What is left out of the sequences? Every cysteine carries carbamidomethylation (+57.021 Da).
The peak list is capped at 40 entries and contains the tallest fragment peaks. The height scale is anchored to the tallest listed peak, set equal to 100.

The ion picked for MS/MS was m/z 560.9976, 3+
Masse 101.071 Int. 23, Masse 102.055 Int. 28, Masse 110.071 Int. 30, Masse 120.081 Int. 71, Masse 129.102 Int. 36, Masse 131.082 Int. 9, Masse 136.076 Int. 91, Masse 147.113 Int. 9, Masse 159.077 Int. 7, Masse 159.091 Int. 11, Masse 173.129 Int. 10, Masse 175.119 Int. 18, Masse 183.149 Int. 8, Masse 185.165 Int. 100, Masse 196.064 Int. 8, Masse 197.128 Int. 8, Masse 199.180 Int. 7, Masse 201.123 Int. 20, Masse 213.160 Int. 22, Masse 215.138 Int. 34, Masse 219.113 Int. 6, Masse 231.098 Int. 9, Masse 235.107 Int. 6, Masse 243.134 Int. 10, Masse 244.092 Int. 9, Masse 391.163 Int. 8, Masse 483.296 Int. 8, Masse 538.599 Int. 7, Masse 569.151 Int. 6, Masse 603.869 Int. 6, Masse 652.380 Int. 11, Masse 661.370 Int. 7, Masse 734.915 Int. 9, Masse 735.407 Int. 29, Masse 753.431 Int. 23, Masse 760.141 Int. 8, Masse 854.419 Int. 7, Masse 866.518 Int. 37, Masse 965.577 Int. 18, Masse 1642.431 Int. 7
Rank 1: VIFDQLVITHQVLR, 99%
Chemical formula: C78H129N21O20
Monoisotopic mass: 1679.9723 Da
Precursor mass error: -0.8 ppm
Intensity explained: 57%
Backbone bonds with an ion: 8 of 13
Species: Mus musculus
Precursor neutral mass: 1679.971 Da
Residues the ladder does not order: V1-I2, Q5-L6, H10-L13
Peak identities:
m/z 175.12: y(1)
m/z 652.38: y(5)
m/z 753.43: y(6)
m/z 866.52: y(7)
m/z 965.58: y(8)
m/z 483.30: y(8) 2+
m/z 603.87: y(10) 2+
m/z 661.37: y(11) 2+
m/z 734.92: y(12) 2+
m/z 213.16: b(2)
m/z 185.17: a(2)
m/z 197.13: int(IT-H2O)
m/z 215.14: int(IT)
m/z 244.09: int(DQ)
m/z 391.16: int(FDQ)
m/z 101.07: imm(Q)
m/z 110.07: imm(H)
m/z 120.08: imm(F)

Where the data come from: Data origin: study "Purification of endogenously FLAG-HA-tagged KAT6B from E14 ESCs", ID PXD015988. Sample: Mus musculus. Recorded for this sample: strain: E14 embryonic stem cells; material: nuclear extract; genotype: endogenous N-terminal FLAG-HA-tagged Kat6b; treatment: FLAG affinity purification, bait KAT6B; extract: anti-FLAG pull-down eluate, in-gel trypsin digest. The digest was prepared with trypsin. The mass spectrometer used was Orbitrap Fusion Lumos, with HCD as the fragmentation method.